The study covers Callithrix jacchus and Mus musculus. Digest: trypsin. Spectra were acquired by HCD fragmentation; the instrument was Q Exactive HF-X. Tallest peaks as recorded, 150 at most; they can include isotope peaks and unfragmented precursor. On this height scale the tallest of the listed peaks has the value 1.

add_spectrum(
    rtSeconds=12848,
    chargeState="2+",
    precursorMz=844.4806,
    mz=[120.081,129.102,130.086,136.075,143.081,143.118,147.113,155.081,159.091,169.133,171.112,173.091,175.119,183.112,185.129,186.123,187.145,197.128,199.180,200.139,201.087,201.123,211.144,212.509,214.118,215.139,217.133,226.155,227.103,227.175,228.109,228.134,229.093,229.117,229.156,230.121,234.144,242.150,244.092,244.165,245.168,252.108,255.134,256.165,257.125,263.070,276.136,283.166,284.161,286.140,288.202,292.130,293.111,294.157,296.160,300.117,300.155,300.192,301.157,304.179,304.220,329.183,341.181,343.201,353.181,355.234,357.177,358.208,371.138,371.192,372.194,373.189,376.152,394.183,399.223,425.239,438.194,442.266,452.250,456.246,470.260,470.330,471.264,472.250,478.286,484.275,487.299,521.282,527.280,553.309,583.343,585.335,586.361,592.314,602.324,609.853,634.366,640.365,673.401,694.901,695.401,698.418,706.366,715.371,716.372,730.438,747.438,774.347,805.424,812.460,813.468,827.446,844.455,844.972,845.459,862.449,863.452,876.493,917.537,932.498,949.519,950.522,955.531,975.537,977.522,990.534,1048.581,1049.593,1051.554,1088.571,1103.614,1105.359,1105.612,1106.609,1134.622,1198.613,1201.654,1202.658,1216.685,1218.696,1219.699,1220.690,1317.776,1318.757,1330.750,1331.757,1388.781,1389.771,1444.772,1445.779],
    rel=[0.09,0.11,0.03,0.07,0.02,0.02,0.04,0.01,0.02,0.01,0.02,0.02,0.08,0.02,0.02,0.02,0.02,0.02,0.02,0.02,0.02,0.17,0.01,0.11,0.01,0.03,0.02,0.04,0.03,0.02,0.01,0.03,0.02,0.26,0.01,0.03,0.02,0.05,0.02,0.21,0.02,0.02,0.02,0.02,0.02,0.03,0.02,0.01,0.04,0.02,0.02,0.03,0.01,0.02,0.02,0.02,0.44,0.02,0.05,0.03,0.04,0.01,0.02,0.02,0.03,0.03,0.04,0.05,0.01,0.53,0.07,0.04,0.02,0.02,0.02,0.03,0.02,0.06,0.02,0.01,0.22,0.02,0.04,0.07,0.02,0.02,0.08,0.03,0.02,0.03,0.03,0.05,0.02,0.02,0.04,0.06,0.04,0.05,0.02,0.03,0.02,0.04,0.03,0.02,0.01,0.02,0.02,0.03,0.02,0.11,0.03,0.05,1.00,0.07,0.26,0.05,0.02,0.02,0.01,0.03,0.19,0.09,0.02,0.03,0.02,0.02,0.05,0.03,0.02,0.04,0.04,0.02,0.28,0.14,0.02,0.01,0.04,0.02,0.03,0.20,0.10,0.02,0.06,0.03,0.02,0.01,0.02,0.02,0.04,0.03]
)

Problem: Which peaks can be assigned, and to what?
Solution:
y1 +K	147.11
y2 +P	244.17
y3 +N	358.21
y4 +N	472.25
y5 +L	585.34
y6 +L	698.42
y7 +N	812.46
y8 +H	949.52
y9 +V	1048.58
y10 +G	1105.61
y10(2+)	553.31
y11 +L	1218.70
y11(2+)	609.85
y13(2+) +AV	694.90
b2 +DL	229.12
b3 +A	300.16
b4 +A	371.19
b5 +V	470.26
b6 +L	583.34
b7 +G	640.37
b9 +VH	876.49
b10 +N	990.53
b11 +L	1103.61
b13 +LN	1330.75
b14 +N	1444.77
y1-H2O	129.10
y1-NH3	130.09
y2-H2O	226.16
y3-NH3	341.18
y8-NH3	932.50
y10-NH3	1088.57
y11-NH3	1201.65
b4-H2O	353.18
b5-H2O	452.25
a2	201.12
a5	442.27
int AA	143.08
int AV-CO	143.12
int AV	171.11
int LA	185.13
int LL-CO	199.18
int NL-CO	200.14
int LL	227.18
int NL	228.13
int NN	229.09
int AAV	242.15
int HN	252.11
int LAA	256.17
int GVH	294.16
int LAAV	355.23
b2 iso1	230.12
y2 iso1	245.17
b3 iso1	301.16
b4 iso1	372.19
b5 iso1	471.26
y13(2+) iso1	695.40
y7 iso1	813.47
y8 iso1	950.52
y9 iso1	1049.59
y10 iso1	1106.61
y11-NH3 iso1	1202.66
y11 iso1	1219.70
b13 iso1	1331.76
b14 iso1	1445.78

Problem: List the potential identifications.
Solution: DLAAVLGVHNLLNNPK
How sure: 99%

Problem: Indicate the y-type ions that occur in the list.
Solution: y1, y2, y3, y4, y5, y6, y7, y8, y9, y10, y11 and y13.

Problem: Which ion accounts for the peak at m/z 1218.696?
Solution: m/z 1218.696, ion y11, the last 11 residues (LGVHNLLNNPK), charge 1+.

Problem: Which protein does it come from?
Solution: Tropomodulin-2 (Tmod2, Q9JKK7, Mus musculus), residues 133 to 148; the same sequence is also encoded elsewhere (other genes: 2).